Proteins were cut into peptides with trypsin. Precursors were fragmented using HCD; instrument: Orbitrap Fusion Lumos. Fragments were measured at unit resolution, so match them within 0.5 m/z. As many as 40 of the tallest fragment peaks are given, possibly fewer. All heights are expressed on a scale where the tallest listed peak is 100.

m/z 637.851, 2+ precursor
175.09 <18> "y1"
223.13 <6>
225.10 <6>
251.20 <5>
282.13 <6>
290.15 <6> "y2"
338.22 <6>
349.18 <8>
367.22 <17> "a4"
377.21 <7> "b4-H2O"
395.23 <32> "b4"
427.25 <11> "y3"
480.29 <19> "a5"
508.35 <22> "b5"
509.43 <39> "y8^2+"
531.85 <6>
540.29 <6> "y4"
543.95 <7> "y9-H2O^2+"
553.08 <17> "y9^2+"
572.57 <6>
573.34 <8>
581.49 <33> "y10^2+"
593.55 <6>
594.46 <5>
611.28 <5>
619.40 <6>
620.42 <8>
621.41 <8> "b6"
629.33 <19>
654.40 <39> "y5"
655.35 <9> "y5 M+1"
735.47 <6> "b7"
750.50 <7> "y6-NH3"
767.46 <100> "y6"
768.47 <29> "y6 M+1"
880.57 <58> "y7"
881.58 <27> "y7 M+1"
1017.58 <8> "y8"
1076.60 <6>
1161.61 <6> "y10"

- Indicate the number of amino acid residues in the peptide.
  It has 11 residues.

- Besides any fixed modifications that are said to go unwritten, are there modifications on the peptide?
  No.

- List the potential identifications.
  1) IGSHIINIHDR | 0.99

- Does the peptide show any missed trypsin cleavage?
  It has none.